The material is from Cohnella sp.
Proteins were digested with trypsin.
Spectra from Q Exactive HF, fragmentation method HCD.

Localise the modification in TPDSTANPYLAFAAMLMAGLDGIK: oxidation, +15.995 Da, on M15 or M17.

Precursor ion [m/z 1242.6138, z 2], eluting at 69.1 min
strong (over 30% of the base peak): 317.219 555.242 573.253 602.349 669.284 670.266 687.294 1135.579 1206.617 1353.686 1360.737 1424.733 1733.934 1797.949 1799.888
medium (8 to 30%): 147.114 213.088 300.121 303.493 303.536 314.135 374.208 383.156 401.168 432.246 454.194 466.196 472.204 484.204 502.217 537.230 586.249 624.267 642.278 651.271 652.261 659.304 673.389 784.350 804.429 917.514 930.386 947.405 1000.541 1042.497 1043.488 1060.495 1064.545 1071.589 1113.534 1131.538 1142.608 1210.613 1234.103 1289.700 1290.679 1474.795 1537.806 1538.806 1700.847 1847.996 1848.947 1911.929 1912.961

y8 at 804.429 and y9 at 917.514 can be matched with the modification on M15, but not with it on M17. So it is M15: TPDSTANPYLAFAAM[Oxidation]LMAGLDGIK.

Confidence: 99%
Peak labels: 147.114 y1, 213.088 internal PD, 300.121 internal PDS, 314.135 b3, 317.219 y3, 374.208 internal PYL, 383.156 b4-H2O, 401.168 b4, 432.246 y4, 472.204 internal PDSTA, 484.204 b5-H2O, 502.217 b5, 555.242 b6-H2O, 573.253 b6, 586.249 internal PDSTAN, 602.349 y6, 659.304 a7, 669.284 b7-H2O, 670.266 b7-NH3, 673.389 y7, 687.294 b7, 784.350 b8, 804.429 y8, 917.514 y9, 930.386 b9-NH3, 947.405 b9, 1042.497 b10-H2O, 1043.488 b10-NH3, 1060.495 b10, 1064.545 y10, 1071.589 y11-CH4SO, 1113.534 b11-H2O, 1131.538 b11, 1135.579 y11, 1206.617 y12, 1210.613 parent-CH4SO^2, 1234.103 parent-NH3^2, 1289.700 y13-CH4SO, 1353.686 y13, 1360.737 y14-CH4SO, 1424.733 y14, 1537.806 y15, 1538.806 y15 iso1, 1700.847 y16, 1733.934 y17-CH4SO, 1797.949 y17